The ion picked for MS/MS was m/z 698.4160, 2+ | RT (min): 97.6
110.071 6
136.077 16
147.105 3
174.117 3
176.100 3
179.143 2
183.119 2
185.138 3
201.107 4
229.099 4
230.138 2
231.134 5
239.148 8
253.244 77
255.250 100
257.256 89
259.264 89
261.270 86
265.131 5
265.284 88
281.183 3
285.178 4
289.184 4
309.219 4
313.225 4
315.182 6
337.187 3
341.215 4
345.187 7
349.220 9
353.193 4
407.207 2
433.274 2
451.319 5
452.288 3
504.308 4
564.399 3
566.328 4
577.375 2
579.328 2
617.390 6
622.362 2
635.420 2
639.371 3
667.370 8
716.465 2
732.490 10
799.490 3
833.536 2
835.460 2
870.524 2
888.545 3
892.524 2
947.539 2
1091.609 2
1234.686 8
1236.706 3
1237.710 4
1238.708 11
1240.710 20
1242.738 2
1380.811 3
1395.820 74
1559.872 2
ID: [TMTpro]-GAALVTAVAYR
Match probability: 0.90
Modifications: a TMTpro tag on the N-terminus; Chemical formula: C57[13C]7H107N15[15N]2O17; Error: -2.3 ppm; Explained intensity: 14%; Bonds covered: 6 of 10; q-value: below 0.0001; Precursor neutral mass: 1394.817 Da; Residues whose order the peaks leave open: G1-A2, V8-R11
Assigned peaks:
110.071 6 ?
136.077 16 immonium Y
147.105 3 ?
174.117 3 ?
176.100 3 ?
179.143 2 ?
183.119 2 ?
185.138 3 ?
201.107 4 ?
229.099 4 ?
230.138 2 ?
231.134 5 ?
239.148 8 ?
253.244 77 ?
255.250 100 ?
257.256 89 ?
259.264 89 ?
261.270 86 ?
265.131 5 ?
265.284 88 ?
281.183 3 ?
285.178 4 ?
289.184 4 ?
309.219 4 ?
313.225 4 ?
315.182 6 ?
337.187 3 ?
341.215 4 ?
345.187 7 ?
349.220 9 ?
353.193 4 ?
407.207 2 ?
433.274 2 b2+
451.319 5 ?
452.288 3 ?
504.308 4 b3+
564.399 3 ?
566.328 4 ?
577.375 2 ?
579.328 2 y5+
617.390 6 b4+
622.362 2 ?
635.420 2 ?
639.371 3 ?
667.370 8 ?
716.465 2 b5+
732.490 10 ?
799.490 3 b6-H2O+
833.536 2 ?
835.460 2 ?
870.524 2 b7-H2O+
888.545 3 b7+
892.524 2 y8+
947.539 2 ?
1091.609 2 ?
1234.686 8 ?
1236.706 3 ?
1237.710 4 ?
1238.708 11 ?
1240.710 20 ?
1242.738 2 ?
1380.811 3 ?
1395.820 74 p+
1559.872 2 ?

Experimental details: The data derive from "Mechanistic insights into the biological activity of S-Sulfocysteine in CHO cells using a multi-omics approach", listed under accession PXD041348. Sample species: Cricetulus griseus. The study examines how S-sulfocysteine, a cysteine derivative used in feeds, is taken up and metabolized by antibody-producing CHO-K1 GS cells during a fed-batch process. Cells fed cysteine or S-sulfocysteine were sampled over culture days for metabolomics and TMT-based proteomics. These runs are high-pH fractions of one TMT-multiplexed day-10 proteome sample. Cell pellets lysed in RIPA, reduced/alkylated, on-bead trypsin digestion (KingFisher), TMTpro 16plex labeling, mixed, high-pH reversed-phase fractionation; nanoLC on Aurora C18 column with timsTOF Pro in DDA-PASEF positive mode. Conditions of this sample: run type: fraction series; strain: CHO-K1 GS; material: cells; extract: tryptic peptides, high pH reversed-phase fraction; fraction: fraction 4. Digestion of the proteins employed trypsin. Instrument = timsTOF Pro.